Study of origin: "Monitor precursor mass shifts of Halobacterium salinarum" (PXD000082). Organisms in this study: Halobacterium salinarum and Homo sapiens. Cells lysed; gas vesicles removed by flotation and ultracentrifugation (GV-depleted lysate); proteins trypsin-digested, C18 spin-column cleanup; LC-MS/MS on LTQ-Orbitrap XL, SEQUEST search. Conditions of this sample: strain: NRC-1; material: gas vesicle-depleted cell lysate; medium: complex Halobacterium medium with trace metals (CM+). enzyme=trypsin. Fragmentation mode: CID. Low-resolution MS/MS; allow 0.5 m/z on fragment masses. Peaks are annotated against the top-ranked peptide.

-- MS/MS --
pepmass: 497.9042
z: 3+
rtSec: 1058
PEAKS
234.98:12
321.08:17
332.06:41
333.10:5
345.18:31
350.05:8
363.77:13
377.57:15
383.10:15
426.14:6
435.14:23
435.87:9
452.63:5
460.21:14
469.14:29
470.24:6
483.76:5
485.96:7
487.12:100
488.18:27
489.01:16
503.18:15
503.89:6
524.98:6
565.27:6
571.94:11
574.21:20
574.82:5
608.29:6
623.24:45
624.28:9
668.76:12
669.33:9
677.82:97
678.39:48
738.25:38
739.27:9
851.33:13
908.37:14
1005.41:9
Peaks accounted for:
234.98: b2
321.08: b6(2+)
332.06: b3-18
345.18: y3
350.05: b3
377.57: b7(2+)
383.10: b10(3+)
435.14: b8(2+)
460.21: y4
469.14: b4-18
470.24: b4-18 iso1
487.12: b4
488.18: b4 iso1
503.18: y9(2+)
565.27: b10-18(2+)
571.94: y10(2+)
574.21: b10(2+)
623.24: y5
624.28: y5 iso1
668.76: y12-18(2+)
677.82: y12(2+)
738.25: y6
739.27: y6 iso1
851.33: y7
908.37: y8
1005.41: y9
Proposed peptide: HPDHPGIDYDGLR (prob. 99%)
PTMs: none
Mass error: +0.4 ppm
Matched intensity: 81%
Backbone bonds with an ion: 10 of 12
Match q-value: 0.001
Protein match: ATP-dependent cobaltochelatase subunit CobN (cobN, A0A510N8M5)
Species: Halobacterium salinarum
Precursor neutral mass: 1490.691 Da
Cleavage: one end was not made by the enzyme
Residues whose order the peaks leave open: G11-R13